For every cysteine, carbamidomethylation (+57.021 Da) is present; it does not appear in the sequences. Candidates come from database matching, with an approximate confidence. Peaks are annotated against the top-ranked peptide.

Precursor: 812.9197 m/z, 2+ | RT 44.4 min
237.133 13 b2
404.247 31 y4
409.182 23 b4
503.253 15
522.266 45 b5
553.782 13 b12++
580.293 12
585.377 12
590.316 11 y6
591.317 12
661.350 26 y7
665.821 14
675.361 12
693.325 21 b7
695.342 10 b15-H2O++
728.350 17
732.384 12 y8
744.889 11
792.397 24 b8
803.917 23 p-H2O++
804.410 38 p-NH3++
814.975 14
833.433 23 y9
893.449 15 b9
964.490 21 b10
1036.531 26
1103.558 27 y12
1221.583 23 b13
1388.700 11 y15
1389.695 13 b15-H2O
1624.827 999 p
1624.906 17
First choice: HVGDLGNVTAAADSVAK 99%
Molecular formula: C68H113N21O25 | Precursor mass error: +2.0 ppm | Matched intensity: 90% | Bond coverage: 10 of 16 | Stretches of unproven order: H1-V2, G3-D4, G6-N7, S14-K17

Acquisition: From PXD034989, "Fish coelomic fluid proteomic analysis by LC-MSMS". The protease used was trypsin. Acquired on timsTOF Pro.